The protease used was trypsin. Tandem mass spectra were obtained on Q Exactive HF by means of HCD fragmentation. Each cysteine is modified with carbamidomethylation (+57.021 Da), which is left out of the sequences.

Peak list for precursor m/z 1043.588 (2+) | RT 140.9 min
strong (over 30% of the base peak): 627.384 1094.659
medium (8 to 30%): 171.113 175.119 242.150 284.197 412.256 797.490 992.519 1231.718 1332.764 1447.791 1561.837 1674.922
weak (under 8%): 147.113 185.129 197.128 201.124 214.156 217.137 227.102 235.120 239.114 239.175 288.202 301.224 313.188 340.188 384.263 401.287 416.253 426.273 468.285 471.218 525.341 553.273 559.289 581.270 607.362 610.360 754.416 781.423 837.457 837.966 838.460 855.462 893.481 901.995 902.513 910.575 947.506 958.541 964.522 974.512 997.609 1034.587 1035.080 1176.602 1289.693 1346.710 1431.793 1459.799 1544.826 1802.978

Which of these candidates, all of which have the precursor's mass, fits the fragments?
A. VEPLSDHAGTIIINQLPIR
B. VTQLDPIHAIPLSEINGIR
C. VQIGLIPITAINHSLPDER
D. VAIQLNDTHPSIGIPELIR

D
Counting the matched b and y ions gives 3 for A, 3 for B, 1 for C and 29 for D.

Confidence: very strong
Peak labels:
- 175.119: y1
- 288.202: y2
- 401.287: y3
- 627.384: y5
- 797.490: y7
- 910.575: y8
- 997.609: y9
- 1094.659: y10
- 1231.718: y11
- 1332.764: y12
- 1447.791: y13
- 1561.837: y14
- 781.423: y14 2+
- 1674.922: y15
- 837.966: y15 2+
- 1802.978: y16
- 901.995: y16 2+
- 958.541: y17 2+
- 171.113: b2
- 284.197: b3
- 412.256: b4
- 525.341: b5
- 754.416: b7
- 855.462: b8
- 992.519: b9
- 1176.602: b11
- 1289.693: b12
- 1346.710: b13
- 1459.799: b14
- 384.263: y3-NH3
- 610.360: y5-NH3
- 607.362: y11-H2O 2+
- 893.481: y16-NH3 2+
- 974.512: b9-H2O
- 964.522: a9
- 1431.793: a14
- 1034.587: precursor-H2O 2+
- 1035.080: precursor-NH3 2+
- 185.129: internal-AI
- 201.124: internal-SI
- 214.156: internal-IQ-CO
- 227.102: internal-PE
- 235.120: internal-HP
- 239.114: internal-TH
- 242.150: internal-IQ
- 313.188: internal-AIQ
- 340.188: internal-IPE
- 426.273: internal-AIQL
- 468.285: internal-PSIGI
- 471.218: internal-QLND
- 838.460: y15 2+ isotope